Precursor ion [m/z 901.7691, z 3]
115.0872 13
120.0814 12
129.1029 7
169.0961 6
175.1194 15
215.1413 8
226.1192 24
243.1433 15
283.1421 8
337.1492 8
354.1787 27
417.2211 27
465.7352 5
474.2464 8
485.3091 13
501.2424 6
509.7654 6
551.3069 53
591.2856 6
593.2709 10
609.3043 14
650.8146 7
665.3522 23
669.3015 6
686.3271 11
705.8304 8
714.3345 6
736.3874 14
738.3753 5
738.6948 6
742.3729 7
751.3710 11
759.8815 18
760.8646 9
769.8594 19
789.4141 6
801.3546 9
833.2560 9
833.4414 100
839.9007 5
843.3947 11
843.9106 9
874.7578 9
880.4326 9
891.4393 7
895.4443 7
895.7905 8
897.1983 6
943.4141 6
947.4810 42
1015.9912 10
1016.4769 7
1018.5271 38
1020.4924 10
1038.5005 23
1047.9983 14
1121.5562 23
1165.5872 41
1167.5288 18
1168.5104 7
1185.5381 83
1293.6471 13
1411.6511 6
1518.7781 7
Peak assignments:
175.1194  y1
551.3069  y5
665.3522  y6
736.3874  y7
833.4414  y8
417.2211  y8²⁺
947.4810  y9
474.2464  y9²⁺
1018.5271  y10
509.7654  y10²⁺
1165.5872  y11
1293.6471  y12
1518.7781  y14
759.8815  y14²⁺
1047.9983  y19²⁺
609.3043  b6
891.4393  b9
1038.5005  b10
1185.5381  b11
593.2709  b11²⁺
705.8304  b13²⁺
769.8594  b14²⁺
843.3947  b15²⁺
465.7352  y9-NH3²⁺
501.2424  y10-NH3²⁺
751.3710  y14-NH3²⁺
591.2856  b6-H2O
1020.4924  b10-H2O
1167.5288  b11-H2O
1168.5104  b11-NH3
760.8646  b14-H2O²⁺
215.1413  a2
880.4326  prec-CH4SO³⁺
169.0961  int. PA
226.1192  int. PQ
283.1421  int. PNA
354.1787  int. PQQ
686.3271  int. PQQFAN
120.0814  immonium F
Best candidate: ELAASHPNAFM[Oxidation]PQQFANPANPAAHR
Estimated confidence: 0.99
Modifications: oxidation on M11
Elemental formula: C118H175N37O35S
Precursor mass error: +3.1 ppm
Explained intensity: 78%
Bond coverage: 13 of 24
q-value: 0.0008
Precursor neutral mass: 2702.285 Da
Order not shown by the fragments: E1-H6, P7-A9, P12-Q13, P21-H24

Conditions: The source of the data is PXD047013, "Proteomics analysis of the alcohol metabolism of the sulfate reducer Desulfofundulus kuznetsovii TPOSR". This sample is of Desulfofundulus sp. TPOSR origin. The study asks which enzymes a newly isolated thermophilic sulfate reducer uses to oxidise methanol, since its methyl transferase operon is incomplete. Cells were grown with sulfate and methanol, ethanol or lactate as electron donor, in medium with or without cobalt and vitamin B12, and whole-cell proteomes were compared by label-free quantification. The sample: strain: TPOSR (DSM 110707); genome: GCF_011393055.1; material: cells; treatment: lactate (20 mM) as electron donor; time: mid-exponential phase. Digest: trypsin. Spectra from Orbitrap Exploris 480, fragmentation method HCD.